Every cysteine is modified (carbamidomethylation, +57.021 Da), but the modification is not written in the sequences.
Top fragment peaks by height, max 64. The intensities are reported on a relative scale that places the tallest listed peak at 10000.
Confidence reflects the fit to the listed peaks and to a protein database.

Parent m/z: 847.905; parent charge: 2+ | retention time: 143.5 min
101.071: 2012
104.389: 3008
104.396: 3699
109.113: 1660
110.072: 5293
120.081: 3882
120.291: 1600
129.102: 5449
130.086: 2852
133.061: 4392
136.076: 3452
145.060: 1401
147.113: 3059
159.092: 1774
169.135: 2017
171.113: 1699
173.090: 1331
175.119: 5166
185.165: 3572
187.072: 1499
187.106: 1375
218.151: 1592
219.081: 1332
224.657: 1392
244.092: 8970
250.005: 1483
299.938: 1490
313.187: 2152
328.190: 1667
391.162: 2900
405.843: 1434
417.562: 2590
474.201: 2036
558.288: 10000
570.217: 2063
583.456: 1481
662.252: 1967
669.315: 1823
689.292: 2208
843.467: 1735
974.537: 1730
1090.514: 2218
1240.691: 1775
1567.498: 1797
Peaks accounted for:
y1 +K: 147.113
y5: 558.288
y10: 1090.514
b2 +DQ: 244.092
b3 +F: 391.162
y1-H2O: 129.102
y1-NH3: 130.086
y6-NH3: 669.315
b4-H2O: 474.201
Q immonium: 101.071
F immonium: 120.081
Suggested sequence: DQFTLAM[Oxidation]SVQPADQK [0.90]
PTMs: oxidation on M7; Elemental formula: C72H115N19O26S; Bonds covered: 5 of 14; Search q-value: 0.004; Source protein: ABC transporter, substrate-binding protein, family 5 (L490_4417, A0ABR4RPY4); Species: Bordetella bronchiseptica; Order not fixed by the main ion series: D1-Q2, T4-L5, A6-Q10, P11-Q14

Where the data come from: The origin of the sample is Bordetella bronchiseptica. Sample conditions: material: cells; medium: Stainer-Scholte medium. The proteins were cleaved with trypsin. The instrument was Q Exactive.